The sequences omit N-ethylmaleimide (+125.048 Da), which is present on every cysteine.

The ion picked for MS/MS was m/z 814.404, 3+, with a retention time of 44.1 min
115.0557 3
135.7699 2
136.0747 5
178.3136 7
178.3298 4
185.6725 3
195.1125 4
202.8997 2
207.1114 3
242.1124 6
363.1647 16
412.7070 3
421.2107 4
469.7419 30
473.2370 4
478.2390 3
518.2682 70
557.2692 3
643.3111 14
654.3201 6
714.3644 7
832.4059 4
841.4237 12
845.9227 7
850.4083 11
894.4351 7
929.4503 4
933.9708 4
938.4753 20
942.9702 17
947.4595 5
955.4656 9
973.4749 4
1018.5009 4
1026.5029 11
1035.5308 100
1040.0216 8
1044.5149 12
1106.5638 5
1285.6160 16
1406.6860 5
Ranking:
1. YAQPPPPPPMTGTAPPPQQQANR - 90%
Mods: none; Chemical formula: C108H165N31O32S; Calculated monoisotopic mass: 2440.1958 Da; Backbone bonds with an ion: 8 of 22; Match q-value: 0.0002; Measured neutral mass: 2440.190 Da
Fragment matches:
115.0557 3 ?
135.7699 2 ?
136.0747 5 Imm-Y
178.3136 7 ?
178.3298 4 ?
185.6725 3 ?
195.1125 4 int. PP
202.8997 2 ?
207.1114 3 a2
242.1124 6 ?
363.1647 16 b3
412.7070 3 y7-NH3^2+
421.2107 4 y7^2+
469.7419 30 y8^2+
473.2370 4 ?
478.2390 3 ?
518.2682 70 y9^2+
557.2692 3 b5
643.3111 14 ?
654.3201 6 b6
714.3644 7 ?
832.4059 4 ?
841.4237 12 y7
845.9227 7 y16^2+
850.4083 11 ?
894.4351 7 y17^2+
929.4503 4 ?
933.9708 4 y18-H2O^2+
938.4753 20 y8
942.9702 17 y18^2+
947.4595 5 ?
955.4656 9 ?
973.4749 4 ?
1018.5009 4 y9-NH3
1026.5029 11 ?
1035.5308 100 y9
1040.0216 8 y20^2+
1044.5149 12 ?
1106.5638 5 y10
1285.6160 16 ?
1406.6860 5 ?

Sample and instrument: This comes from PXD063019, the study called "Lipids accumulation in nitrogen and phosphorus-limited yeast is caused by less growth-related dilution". The study's record names Yarrowia lipolytica and Rhodotorula toruloides. Conditions of this sample: strain: IFO0880; material: cells; method: label-free data-dependent acquisition, Orbitrap Fusion Lumos. The protease here was trypsin. Tandem mass spectra were obtained by HCD.